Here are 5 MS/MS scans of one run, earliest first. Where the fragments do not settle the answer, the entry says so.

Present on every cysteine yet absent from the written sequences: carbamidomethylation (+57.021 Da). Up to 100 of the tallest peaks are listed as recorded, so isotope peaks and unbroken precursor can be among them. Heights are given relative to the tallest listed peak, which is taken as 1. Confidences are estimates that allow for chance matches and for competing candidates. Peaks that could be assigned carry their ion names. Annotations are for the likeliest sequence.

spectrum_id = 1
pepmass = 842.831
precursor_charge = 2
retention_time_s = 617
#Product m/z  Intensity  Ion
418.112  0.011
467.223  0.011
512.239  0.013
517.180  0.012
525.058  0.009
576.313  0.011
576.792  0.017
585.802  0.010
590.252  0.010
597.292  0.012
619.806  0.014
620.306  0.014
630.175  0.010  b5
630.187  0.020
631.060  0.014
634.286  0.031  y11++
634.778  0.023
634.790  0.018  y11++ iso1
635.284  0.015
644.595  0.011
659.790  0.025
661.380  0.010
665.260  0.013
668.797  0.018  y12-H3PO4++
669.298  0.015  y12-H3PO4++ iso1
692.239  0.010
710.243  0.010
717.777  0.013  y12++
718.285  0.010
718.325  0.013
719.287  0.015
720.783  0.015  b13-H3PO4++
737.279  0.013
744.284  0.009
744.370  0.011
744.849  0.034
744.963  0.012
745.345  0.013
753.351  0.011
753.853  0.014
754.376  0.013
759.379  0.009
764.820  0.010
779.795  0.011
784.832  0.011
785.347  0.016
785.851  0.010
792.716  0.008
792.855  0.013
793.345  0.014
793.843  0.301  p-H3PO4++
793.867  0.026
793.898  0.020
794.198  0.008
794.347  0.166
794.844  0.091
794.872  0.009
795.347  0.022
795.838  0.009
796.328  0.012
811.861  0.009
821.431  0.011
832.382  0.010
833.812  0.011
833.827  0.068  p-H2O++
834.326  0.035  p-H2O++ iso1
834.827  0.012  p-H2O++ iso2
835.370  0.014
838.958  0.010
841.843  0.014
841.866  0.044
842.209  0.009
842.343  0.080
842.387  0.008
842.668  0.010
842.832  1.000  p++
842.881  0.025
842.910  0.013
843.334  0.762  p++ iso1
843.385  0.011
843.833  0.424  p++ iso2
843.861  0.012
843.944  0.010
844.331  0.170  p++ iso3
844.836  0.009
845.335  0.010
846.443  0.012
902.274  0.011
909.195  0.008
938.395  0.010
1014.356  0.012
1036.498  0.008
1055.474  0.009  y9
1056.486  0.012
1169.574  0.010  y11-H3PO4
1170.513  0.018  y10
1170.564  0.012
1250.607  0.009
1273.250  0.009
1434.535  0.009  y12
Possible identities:
1. SYS(+79.97)PDGKES(+79.97)PSDKK, 0.85
2. SYS(+79.97)PDGKESPS(+79.97)DKK, 0.10
Source protein: Matrin-3 (MATR3, P43243)
Protein positions: 596-609
Precursor neutral mass: 1683.647 Da
Residues whose order the peaks leave open: S1-Y2, G6-K14

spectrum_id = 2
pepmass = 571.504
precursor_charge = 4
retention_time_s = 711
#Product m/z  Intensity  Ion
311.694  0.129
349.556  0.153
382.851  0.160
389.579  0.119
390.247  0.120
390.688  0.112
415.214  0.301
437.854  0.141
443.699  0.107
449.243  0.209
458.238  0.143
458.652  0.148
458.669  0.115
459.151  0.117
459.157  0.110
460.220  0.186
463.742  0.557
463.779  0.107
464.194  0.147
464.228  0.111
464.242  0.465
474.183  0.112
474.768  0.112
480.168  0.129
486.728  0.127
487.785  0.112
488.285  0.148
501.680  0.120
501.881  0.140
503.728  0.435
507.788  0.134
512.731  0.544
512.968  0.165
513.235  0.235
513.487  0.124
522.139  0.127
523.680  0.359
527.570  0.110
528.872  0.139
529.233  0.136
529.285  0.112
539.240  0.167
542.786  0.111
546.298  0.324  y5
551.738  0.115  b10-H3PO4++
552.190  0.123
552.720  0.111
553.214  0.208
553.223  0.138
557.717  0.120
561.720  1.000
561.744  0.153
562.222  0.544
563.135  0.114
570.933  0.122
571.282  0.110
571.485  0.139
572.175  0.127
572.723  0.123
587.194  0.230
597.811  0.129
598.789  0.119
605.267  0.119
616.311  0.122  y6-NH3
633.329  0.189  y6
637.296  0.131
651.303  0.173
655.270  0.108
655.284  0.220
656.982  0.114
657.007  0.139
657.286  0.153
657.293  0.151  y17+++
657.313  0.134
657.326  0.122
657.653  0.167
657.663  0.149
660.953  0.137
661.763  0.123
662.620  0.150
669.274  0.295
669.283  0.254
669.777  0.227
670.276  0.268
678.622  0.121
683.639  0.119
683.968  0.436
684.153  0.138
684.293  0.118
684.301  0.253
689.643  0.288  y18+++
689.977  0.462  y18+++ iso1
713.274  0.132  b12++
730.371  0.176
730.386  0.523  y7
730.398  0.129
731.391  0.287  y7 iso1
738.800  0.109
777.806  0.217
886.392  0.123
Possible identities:
1. SEPSDHSRHS(+79.97)PQQPSNGSLR, 0.35
2. S(+79.97)EPSDHSRHSPQQPSNGSLR, 0.25
3. SEPS(+79.97)DHSRHSPQQPSNGSLR, 0.15
4. SEPSDHS(+79.97)RHSPQQPSNGSLR, 0.10
Source protein: Tight junction protein 1 (TJP1, Q07157)
Protein positions: 320-339
Precursor neutral mass: 2281.987 Da

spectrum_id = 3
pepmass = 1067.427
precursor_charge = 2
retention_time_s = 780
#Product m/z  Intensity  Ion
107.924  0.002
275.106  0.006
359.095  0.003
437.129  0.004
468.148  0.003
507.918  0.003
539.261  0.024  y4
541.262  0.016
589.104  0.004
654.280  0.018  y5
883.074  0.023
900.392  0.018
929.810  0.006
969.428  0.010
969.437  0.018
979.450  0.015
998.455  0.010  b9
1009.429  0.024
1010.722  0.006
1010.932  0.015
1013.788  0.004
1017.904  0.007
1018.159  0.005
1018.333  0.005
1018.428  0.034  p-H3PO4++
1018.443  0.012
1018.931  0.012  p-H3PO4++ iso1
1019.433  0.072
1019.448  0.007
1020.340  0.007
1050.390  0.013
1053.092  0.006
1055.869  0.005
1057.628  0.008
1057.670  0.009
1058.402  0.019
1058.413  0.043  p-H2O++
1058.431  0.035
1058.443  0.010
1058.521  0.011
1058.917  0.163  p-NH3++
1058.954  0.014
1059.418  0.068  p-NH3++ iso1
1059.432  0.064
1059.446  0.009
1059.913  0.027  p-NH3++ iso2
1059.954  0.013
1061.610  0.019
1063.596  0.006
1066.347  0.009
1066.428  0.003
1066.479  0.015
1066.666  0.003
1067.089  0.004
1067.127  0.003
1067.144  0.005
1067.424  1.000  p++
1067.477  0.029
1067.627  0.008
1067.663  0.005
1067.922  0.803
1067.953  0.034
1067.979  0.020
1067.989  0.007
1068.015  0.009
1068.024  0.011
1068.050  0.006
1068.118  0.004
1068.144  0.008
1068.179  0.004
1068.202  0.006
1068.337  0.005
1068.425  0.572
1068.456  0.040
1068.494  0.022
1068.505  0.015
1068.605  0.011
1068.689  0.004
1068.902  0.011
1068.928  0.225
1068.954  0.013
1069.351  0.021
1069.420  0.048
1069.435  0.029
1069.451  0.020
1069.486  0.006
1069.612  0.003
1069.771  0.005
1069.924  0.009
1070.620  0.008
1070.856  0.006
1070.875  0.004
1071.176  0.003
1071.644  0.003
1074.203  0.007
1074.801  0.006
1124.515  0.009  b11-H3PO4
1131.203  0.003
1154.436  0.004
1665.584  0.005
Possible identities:
1. ESEEGNPVRGS(+79.97)EEDS(+79.97)PKK, 0.45
2. ES(+79.97)EEGNPVRGSEEDS(+79.97)PKK, 0.15
Precursor neutral mass: 2132.839 Da

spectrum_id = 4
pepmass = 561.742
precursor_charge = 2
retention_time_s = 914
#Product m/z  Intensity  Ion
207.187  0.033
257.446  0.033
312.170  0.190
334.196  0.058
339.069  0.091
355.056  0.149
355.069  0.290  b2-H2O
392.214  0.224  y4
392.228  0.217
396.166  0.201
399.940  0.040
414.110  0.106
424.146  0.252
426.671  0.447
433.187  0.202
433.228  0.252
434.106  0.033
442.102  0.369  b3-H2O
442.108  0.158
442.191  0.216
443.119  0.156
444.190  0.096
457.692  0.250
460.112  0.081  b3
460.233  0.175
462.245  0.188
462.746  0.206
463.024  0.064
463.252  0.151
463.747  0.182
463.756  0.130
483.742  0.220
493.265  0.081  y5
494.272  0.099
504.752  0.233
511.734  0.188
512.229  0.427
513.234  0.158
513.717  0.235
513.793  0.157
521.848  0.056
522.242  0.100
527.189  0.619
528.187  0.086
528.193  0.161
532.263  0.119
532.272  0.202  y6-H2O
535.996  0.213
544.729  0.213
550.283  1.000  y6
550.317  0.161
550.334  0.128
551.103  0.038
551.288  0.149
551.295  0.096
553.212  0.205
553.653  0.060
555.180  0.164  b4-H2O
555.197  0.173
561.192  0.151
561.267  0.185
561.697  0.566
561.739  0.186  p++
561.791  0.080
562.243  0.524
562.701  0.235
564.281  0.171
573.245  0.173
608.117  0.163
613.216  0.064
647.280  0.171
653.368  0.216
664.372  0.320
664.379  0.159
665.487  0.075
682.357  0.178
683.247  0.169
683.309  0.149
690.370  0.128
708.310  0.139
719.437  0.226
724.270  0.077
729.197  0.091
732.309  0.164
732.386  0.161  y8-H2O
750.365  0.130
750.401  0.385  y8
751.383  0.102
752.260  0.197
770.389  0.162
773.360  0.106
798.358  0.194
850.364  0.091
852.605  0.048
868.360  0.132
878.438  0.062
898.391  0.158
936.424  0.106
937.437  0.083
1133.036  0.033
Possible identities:
1. EY(+79.97)SIGTGSTK, 0.99
Source protein: Interferon-induced, double-stranded RNA-activated protein kinase (EIF2AK2, P19525)
Protein positions: 141-150
Precursor neutral mass: 1121.469 Da
Residues whose order the peaks leave open: E1-Y2, G7-K10

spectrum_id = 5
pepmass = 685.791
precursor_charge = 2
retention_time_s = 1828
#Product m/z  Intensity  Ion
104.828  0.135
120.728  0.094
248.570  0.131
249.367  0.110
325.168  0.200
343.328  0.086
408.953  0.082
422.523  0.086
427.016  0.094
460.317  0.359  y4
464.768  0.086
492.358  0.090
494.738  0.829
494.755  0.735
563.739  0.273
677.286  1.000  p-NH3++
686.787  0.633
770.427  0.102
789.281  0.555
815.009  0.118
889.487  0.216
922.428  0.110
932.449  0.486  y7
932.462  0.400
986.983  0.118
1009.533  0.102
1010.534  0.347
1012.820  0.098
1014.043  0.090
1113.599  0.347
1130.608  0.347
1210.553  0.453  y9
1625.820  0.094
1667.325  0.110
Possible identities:
1. CYDTY(+79.97)QLSLK, 0.85
Source protein: Nucleolar protein 10 (NOL10, Q9BSC4)
Protein positions: 79-88
Precursor neutral mass: 1369.567 Da
Residues whose order the peaks leave open: Y2-D3, T4-Q6, L7-K10

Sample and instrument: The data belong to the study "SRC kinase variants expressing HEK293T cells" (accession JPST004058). This sample is of Homo sapiens origin. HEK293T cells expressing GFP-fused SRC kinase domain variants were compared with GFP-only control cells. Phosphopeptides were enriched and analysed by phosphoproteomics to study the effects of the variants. Protease used: trypsin.